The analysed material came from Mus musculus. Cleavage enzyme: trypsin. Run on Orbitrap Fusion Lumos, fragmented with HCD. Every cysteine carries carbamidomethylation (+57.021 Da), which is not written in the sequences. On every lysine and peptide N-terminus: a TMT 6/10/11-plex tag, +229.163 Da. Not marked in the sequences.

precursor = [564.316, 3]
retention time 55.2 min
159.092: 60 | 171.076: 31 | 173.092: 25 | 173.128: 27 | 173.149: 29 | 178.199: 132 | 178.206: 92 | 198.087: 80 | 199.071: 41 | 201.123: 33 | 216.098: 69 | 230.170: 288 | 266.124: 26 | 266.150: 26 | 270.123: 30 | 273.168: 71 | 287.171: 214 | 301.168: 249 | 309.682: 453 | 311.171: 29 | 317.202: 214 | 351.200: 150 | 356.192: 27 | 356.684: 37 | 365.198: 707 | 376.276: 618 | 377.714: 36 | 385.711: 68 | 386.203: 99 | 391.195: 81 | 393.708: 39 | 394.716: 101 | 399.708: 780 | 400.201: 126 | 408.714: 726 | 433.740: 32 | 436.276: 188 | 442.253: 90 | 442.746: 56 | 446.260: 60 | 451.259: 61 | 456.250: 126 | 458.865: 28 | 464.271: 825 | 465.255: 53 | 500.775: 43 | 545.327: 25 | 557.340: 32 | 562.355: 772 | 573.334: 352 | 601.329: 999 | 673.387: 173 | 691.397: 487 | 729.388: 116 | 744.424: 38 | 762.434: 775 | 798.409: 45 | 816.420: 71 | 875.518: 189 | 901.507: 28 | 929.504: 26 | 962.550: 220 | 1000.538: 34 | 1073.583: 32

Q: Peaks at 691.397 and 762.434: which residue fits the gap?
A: Measured gap 71.037 versus residue mass 71.037: a match to alanine (A).

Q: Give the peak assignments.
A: y1 +K (376.28), y2 +W (562.36), y3 +E (691.40), y4 +A (762.43), y5 +L (875.52), y6 +S (962.55), b1 +S (317.20), b2 +F (464.27), b3 +H (601.33), b3 2+ (301.17), b4 +Q (729.39), b4 2+ (365.20), b5 +S (816.42), b5 2+ (408.71), b6 +L (929.50), b6 2+ (465.26), b7 +A (1000.54), b7 2+ (500.78), y2-NH3 (545.33), y2-NH3 2+ (273.17), y3-H2O (673.39), y4-H2O (744.42), y7-NH3 (1073.58), b2-H2O (446.26), b4-H2O 2+ (356.19), b4-NH3 2+ (356.68), b5-H2O (798.41), b5-H2O 2+ (399.71), b5-NH3 2+ (400.20), b6-H2O 2+ (456.25), a2 (436.28), a3 (573.33), a6 (901.51), internal SL-CO (173.13), internal QS-H2O (198.09), internal SL (201.12), internal QS (216.10), internal HQ (266.12), Imm-W (159.09), cleaved tag (230.17)

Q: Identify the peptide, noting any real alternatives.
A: SFHQSLAEWK [99%]